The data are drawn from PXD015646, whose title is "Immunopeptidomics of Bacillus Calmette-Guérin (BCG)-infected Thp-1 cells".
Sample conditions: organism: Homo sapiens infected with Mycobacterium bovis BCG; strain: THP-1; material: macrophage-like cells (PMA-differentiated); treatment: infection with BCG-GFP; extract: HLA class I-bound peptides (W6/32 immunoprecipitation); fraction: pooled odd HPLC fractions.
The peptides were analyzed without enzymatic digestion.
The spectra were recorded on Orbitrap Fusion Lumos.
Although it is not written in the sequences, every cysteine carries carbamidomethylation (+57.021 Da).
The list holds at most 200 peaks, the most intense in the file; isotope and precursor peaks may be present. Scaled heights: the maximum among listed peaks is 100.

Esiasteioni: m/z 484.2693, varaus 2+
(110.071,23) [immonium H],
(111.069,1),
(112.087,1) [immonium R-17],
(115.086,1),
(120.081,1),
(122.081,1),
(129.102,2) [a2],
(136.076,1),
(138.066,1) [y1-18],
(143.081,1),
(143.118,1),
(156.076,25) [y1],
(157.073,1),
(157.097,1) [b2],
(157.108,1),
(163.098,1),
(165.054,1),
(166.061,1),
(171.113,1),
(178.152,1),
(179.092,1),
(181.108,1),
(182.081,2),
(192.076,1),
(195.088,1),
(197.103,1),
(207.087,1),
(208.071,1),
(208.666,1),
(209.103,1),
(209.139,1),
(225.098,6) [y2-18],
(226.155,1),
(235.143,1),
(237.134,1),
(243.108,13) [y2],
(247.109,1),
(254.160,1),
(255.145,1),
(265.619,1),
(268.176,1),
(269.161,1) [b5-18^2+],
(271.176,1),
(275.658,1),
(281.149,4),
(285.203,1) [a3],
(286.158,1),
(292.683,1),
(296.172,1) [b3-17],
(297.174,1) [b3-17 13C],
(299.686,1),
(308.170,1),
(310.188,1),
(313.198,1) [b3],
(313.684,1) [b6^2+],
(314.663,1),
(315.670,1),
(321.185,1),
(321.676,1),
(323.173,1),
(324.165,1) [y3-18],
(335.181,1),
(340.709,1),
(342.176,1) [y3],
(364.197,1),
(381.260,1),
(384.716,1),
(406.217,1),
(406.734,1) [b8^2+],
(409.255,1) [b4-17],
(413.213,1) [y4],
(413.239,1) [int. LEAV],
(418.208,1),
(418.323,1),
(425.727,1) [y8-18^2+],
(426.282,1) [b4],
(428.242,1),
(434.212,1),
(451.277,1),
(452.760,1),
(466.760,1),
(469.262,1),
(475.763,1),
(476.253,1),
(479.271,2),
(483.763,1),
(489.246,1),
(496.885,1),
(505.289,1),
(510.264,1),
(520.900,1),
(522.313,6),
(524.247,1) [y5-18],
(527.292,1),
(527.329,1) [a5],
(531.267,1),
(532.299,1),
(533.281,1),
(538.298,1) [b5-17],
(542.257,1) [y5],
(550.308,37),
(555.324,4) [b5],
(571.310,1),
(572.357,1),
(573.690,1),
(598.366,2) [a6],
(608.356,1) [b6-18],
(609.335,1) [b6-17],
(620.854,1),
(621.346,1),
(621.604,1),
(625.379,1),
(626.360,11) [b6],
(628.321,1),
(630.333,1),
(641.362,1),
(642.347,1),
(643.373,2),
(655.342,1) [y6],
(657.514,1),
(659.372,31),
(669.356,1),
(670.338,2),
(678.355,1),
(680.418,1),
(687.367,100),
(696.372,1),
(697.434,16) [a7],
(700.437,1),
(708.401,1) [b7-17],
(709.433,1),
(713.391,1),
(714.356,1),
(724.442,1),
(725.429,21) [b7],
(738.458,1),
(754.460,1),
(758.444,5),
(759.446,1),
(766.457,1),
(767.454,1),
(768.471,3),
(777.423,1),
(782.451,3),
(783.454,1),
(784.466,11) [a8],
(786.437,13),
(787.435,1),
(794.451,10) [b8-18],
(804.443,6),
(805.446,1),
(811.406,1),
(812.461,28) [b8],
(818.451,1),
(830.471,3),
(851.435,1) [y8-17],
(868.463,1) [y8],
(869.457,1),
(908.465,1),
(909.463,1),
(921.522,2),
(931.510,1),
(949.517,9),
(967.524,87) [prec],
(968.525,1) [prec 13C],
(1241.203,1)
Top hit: VGRLEAVSH
How sure: firm, 99%
Observed mass: 966.524 Da